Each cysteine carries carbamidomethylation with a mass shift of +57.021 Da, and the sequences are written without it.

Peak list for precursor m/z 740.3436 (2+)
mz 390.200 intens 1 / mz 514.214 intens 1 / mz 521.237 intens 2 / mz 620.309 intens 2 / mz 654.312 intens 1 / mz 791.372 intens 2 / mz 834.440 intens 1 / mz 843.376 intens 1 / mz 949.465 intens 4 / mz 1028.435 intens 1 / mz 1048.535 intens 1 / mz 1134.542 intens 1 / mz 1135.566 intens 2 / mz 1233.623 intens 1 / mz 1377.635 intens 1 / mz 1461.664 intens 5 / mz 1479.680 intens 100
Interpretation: DMVEK(hib)HSDFASK
Conf.: 40%
Observed mass: 1478.673 Da
Annotated peaks:
mz 390.200 intens 1 unknown / mz 514.214 intens 1 unknown / mz 521.237 intens 2 unknown / mz 620.309 intens 2 unknown / mz 654.312 intens 1 y6 / mz 791.372 intens 2 y7 / mz 834.440 intens 1 unknown / mz 843.376 intens 1 unknown / mz 949.465 intens 4 unknown / mz 1028.435 intens 1 b8 / mz 1048.535 intens 1 unknown / mz 1134.542 intens 1 y9 / mz 1135.566 intens 2 unknown / mz 1233.623 intens 1 y10 / mz 1377.635 intens 1 unknown / mz 1461.664 intens 5 unknown / mz 1479.680 intens 100 precursor

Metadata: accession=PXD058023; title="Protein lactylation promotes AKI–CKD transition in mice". The biological material was derived from Mus musculus. Sample conditions: material: kidney. Peptides were generated by digestion with trypsin. Acquired on timsTOF Pro. Fragment m/z values are singly charged equivalents where a charge could be assigned, and as recorded otherwise.